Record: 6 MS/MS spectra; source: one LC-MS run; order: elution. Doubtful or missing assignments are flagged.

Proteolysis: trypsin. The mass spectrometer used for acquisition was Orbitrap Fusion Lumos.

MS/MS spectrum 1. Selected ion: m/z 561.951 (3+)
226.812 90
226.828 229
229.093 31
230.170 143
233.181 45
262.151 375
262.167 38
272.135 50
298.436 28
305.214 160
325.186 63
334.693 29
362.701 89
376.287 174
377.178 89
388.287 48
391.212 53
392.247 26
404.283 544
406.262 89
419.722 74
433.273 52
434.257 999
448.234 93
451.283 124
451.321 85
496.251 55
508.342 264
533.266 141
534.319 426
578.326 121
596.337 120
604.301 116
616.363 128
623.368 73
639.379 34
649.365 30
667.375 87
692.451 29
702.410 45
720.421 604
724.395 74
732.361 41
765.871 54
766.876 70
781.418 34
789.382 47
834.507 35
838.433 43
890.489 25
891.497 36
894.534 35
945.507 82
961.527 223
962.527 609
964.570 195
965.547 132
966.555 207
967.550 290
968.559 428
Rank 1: [+304.2071]-FGSAGGGGGGAAGVN[+0.9840]SR
Estimated confidence: 99%
Matched intensity: 17%; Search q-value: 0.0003; Observed mass: 1682.831 Da
Fragment annotation: {"y2+": 262.151, "whole tag": 305.214, "y3+": 377.178, "y5+": 533.266, "b3-H2O+": 578.326, "b3+": 596.337, "y6+": 604.301, "a4+": 639.379, "b4-H2O+": 649.365, "b4+": 667.375, "b5+": 724.395, "y8+": 732.361, "b6+": 781.418, "y9+": 789.382, "b7+": 838.433}

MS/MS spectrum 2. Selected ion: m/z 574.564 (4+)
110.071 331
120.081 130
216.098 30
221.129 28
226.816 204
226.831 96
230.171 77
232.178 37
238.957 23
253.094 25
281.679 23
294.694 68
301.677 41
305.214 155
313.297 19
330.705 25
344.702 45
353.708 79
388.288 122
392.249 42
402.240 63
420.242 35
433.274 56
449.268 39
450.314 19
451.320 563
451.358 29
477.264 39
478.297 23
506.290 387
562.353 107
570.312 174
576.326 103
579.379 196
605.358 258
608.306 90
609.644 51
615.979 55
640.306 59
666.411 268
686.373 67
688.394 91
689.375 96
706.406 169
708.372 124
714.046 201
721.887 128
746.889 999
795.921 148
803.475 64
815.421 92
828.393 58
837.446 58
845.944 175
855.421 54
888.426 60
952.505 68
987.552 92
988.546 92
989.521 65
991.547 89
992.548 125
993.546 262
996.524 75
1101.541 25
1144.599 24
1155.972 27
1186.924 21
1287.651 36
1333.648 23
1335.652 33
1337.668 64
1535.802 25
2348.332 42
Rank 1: [+304.2071]-SGGVTFAARPQ[+0.9840]DHSQK[+304.2071]
Estimated confidence: 95%
Matched intensity: 61%; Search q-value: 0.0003; Observed mass: 2294.227 Da
Fragment annotation: {"imm. H": 110.071, "imm. F": 120.081, "SQ internal": 216.098, "DH internal": 253.094, "y2-NH3++": 281.679, "whole tag": 305.214, "b1+": 392.249, "y4++": 402.240, "b2+": 449.268, "y1+": 451.320, "a3+": 478.297, "b3+": 506.290, "y2-NH3+": 562.353, "p-NH3++++": 570.312, "b9++": 576.326, "y2+": 579.379, "b4+": 605.358, "y3+": 666.411, "y9++": 686.373, "b5-H2O+": 688.394, "b11++": 689.375, "b5+": 706.406, "y10++": 721.887, "b12++": 746.889, "y4+": 803.475, "b13++": 815.421, "y12++": 845.944, "y15++": 952.505, "y7+": 1144.599}

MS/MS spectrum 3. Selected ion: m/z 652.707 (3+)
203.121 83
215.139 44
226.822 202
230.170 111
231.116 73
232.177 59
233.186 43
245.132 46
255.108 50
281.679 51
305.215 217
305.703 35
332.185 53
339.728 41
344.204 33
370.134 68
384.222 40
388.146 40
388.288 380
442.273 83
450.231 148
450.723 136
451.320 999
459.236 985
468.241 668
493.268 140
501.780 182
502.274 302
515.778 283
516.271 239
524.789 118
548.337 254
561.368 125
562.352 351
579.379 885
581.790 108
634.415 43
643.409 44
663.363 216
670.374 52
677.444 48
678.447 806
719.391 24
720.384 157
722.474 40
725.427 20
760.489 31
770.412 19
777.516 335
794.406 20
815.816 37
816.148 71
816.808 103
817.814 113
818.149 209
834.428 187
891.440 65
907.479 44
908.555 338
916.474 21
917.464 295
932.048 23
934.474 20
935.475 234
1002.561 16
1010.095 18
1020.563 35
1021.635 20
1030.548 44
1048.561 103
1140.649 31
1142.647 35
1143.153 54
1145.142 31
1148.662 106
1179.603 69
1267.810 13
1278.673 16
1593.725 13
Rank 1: K[+304.2071]DDGNTIMVVQK[+304.2071]
Estimated confidence: 99%
Matched intensity: 71%; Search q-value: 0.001; Observed mass: 1955.099 Da
Fragment annotation: {"MV-CO internal": 203.121, "TI internal": 215.139, "MV internal": 231.116, "IM internal": 245.132, "y2-NH3++": 281.679, "whole tag": 305.215, "b3++": 332.185, "y3++": 339.728, "DGNT internal": 388.146, "y1+": 451.320, "b6-H2O++": 459.236, "b6++": 468.241, "b7-H2O++": 515.778, "b7-NH3++": 516.271, "b2+": 548.337, "y2-H2O+": 561.368, "y2-NH3+": 562.352, "y2+": 579.379, "b8-NH3++": 581.790, "b3+": 663.363, "y3+": 678.447, "b4+": 720.384, "y4-NH3+": 760.489, "y4+": 777.516, "b5+": 834.428, "a6+": 907.479, "y5+": 908.555, "b6-H2O+": 917.464, "b6+": 935.475, "a7+": 1020.563, "y6+": 1021.635, "b7-H2O+": 1030.548, "b7+": 1048.561, "b8+": 1179.603, "b9+": 1278.673}

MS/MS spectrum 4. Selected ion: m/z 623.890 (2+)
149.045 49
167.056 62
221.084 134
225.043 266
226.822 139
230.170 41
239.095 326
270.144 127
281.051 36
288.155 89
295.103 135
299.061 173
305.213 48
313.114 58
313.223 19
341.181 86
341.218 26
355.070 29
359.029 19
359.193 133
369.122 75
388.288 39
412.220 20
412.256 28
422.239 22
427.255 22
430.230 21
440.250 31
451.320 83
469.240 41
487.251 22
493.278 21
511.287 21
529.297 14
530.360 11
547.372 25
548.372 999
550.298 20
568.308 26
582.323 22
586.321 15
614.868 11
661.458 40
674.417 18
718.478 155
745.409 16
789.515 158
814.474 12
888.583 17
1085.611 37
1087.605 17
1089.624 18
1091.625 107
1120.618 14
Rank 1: STVAVAGLPK[+304.2071]
Estimated confidence: 99%
Matched intensity: 50%; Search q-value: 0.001; Observed mass: 1245.765 Da
Fragment annotation: {"b3-H2O+": 270.144, "b3+": 288.155, "whole tag": 305.213, "b4-H2O+": 341.181, "VAVA internal": 341.218, "b4+": 359.193, "b5-H2O+": 440.250, "y1+": 451.320, "b6-H2O+": 511.287, "b6+": 529.297, "y2-H2O+": 530.360, "y2+": 548.372, "b7-H2O+": 568.308, "b7+": 586.321, "y3+": 661.458, "y4+": 718.478, "y5+": 789.515, "y6+": 888.583}

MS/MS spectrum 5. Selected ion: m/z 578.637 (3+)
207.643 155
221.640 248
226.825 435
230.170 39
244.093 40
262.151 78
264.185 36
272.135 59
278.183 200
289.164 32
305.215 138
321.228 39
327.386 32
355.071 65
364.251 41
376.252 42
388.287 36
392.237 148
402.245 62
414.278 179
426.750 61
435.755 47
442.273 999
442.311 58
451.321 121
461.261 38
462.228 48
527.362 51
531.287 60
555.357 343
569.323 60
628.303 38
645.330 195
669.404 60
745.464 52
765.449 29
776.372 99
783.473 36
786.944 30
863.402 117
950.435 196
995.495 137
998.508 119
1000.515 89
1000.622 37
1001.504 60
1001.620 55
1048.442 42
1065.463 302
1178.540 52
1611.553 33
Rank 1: [+304.2071]-HLIDSSMNELNR picked at isotope +1
Estimated confidence: 99%
Matched intensity: 65%; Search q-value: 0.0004; Observed mass: 1732.889 Da (M+1 peak)
Fragment annotation: {"b1++": 221.640, "NE internal": 244.093, "y2-NH3+": 272.135, "b2++": 278.183, "y2+": 289.164, "whole tag": 305.215, "b4++": 392.237, "y3+": 402.245, "a1+": 414.278, "b5-H2O++": 426.750, "b5++": 435.755, "b1+": 442.273, "a2+": 527.362, "y4+": 531.287, "b2+": 555.357, "y5-NH3+": 628.303, "y5+": 645.330, "y6+": 776.372, "b4+": 783.473, "y7+": 863.402, "y8+": 950.435, "y9-NH3+": 1048.442, "y9+": 1065.463, "y10+": 1178.540}

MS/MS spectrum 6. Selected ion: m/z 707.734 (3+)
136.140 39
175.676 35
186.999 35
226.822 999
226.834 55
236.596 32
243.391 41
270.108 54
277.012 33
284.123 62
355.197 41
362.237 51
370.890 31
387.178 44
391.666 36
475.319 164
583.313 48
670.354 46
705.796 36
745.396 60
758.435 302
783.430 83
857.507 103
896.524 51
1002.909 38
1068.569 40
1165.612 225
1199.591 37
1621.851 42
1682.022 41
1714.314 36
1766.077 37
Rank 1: [+304.2071]-GLPADVVPGDILLLD[-18.0106]DGR
Estimated confidence: 45%
Could also be: [+304.2071]-GLPADVVPGDILLLDD[-18.0106]GR [45%]
The peaks do not settle the modification site.
Observed mass: 2120.180 Da
Fragment annotation (top candidate): {"PGD internal": 270.108, "PAD internal": 284.123, "b1+": 362.237, "b2+": 475.319, "y11++": 583.313, "y6+": 670.354, "b5+": 758.435, "y7+": 783.430, "b6+": 857.507, "y8+": 896.524, "y10+": 1068.569, "y11+": 1165.612}